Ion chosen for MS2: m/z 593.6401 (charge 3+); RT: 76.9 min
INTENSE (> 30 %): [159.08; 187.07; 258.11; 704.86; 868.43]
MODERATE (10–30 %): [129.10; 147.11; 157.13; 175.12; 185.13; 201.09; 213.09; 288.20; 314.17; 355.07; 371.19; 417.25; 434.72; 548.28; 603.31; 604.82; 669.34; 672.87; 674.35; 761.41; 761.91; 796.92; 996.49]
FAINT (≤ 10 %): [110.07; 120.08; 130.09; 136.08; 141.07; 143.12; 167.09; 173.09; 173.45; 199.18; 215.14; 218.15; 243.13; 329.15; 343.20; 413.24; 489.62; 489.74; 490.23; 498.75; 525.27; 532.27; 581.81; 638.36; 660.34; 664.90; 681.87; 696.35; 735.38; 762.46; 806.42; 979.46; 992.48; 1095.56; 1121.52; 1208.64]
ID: DAAIAELVQH[Carbamidomethyl]AADELR
Reliability: 90%
Modified residues: carbamidomethylation on H10 | Precursor mass error: +1.5 ppm | Backbone bonds with an ion: 14 of 15 | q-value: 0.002 | From protein: Ferritin-like protein (SMUL_1347, A0AA86DXX3) | Neutral mass: 1777.898 Da | Order taken from the database: D1-A2
Annotated peaks: 110.07: imm(H), 157.13: internal AI-CO, 159.08: a2, 173.09: internal AE-CO, 175.12: y1, 185.13: internal AI, 187.07: b2, 201.09: internal AE, 215.14: internal EL-CO, 243.13: internal EL, 258.11: b3, 288.20: y2, 314.17: internal IAE, 343.20: a4, 371.19: b4, 413.24: internal AELV, 417.25: y3, 434.72: y7²⁺, 489.74: y8-H2O²⁺, 490.23: y8-NH3²⁺, 498.75: y8²⁺, 532.27: y4, 548.28: y9²⁺, 603.31: y5, 604.82: y10²⁺, 660.34: y11-H2O²⁺, 669.34: y11²⁺, 674.35: y6, 696.35: y12-NH3²⁺, 704.86: y12²⁺, 761.41: y13²⁺, 761.91: y13²⁺ iso1, 796.92: y14²⁺, 868.43: y7, 979.46: y8-NH3, 996.49: y8, 1095.56: y9, 1208.64: y10

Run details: The study covers Sulfurospirillum multivorans and Sulfurospirillum cavolei NBRC 109482. Cells lysed by bead mill; crude extract run briefly into SDS gel, band excised, reduced, alkylated, trypsin digested, ZipTip desalted; nano-LC C18 90 min gradient, Orbitrap Fusion DDA with HCD. Experimental condition: material: cells; extract: crude extract, short SDS gel cleanup. Cleavage enzyme: trypsin. Mass spectrometer Orbitrap Fusion, fragmentation HCD.